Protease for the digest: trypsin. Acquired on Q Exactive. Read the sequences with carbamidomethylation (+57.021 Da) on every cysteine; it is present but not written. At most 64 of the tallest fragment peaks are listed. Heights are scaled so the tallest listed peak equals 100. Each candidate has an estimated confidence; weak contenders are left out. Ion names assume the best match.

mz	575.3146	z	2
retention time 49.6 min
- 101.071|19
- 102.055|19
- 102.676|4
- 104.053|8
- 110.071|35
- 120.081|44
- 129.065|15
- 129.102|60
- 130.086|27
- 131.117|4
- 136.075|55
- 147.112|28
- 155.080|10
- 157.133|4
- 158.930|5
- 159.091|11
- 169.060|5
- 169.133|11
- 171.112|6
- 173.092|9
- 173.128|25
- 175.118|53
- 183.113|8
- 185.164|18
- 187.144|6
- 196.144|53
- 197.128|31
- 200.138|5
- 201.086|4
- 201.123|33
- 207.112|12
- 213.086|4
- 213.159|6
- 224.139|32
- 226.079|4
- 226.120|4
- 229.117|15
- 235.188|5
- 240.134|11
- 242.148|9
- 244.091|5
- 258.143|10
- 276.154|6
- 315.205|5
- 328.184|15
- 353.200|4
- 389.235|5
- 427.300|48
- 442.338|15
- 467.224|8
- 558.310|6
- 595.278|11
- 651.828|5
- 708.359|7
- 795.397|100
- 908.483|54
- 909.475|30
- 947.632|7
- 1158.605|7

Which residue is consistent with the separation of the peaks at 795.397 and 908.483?
The peaks are 113.086 apart, matching leucine or isoleucine (L/I) with residue mass 113.084.

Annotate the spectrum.
y1 +R 175.118, y3 +YE 467.224, y4 +Q 595.278, y5 +L 708.359, y6 +S 795.397, y7 +I 908.483, b2 +QL 242.148, b2-18 224.139, a1 101.071, E immonium 102.055, Y immonium 136.075

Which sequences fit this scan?
1) QLISLQYER - confident

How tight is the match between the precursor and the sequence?
Using the theoretical m/z of 575.3168, one obtains an error of -3.8 ppm.

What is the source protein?
UvrABC system protein B (uvrB, A0AA87NSV6, Treponema medium), residues 174 to 182.

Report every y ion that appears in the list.
y1, y3, y4, y5, y6 and y7.